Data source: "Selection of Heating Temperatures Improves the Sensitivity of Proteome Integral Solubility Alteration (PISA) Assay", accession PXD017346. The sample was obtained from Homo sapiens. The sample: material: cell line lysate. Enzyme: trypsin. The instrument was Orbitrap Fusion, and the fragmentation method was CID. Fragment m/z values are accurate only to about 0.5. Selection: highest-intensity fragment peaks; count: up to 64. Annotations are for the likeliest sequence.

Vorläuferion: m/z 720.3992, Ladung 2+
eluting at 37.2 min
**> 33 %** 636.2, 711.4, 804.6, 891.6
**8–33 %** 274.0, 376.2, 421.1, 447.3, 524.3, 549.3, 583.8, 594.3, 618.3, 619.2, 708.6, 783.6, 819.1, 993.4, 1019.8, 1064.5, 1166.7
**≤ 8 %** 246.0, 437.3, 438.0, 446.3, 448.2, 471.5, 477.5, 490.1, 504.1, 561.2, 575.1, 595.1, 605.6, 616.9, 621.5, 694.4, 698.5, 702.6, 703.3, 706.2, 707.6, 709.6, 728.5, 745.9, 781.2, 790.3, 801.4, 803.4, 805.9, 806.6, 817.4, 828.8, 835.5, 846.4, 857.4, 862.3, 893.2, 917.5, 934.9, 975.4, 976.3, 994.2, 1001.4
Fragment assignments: 376.2 y_1, 447.3 y_2, 594.3 y_3, 707.6 y_4, 804.6 y_5, 891.6 y_6, 446.3 y_6++, 1019.8 y_7, 1166.7 y_8, 583.8 y_8++, 274.0 b_2, 421.1 b_3, 549.3 b_4, 636.2 b_5, 846.4 b_7, 993.4 b_8, 1064.5 b_9, 618.3 b_5-H2O, 619.2 b_5-NH3, 975.4 b_8-H2O, 246.0 a_2, 711.4 parent-H2O++, 448.2 y_2 isotope, 595.1 y_3 isotope
Proposed sequence: C(cam)LFQSPLFAK(tmt)
How sure: secure, 99%
Alternatives: none
Formula: C65[13C]4H107N14[15N]O16S
Bond coverage: 8 of 9
Source protein: Histone-arginine methyltransferase CARM1 (CARM1, Q86X55)
Protein positions: 420-429
Precursor neutral mass: 1438.784 Da
Order not fixed by the main ion series: C1-L2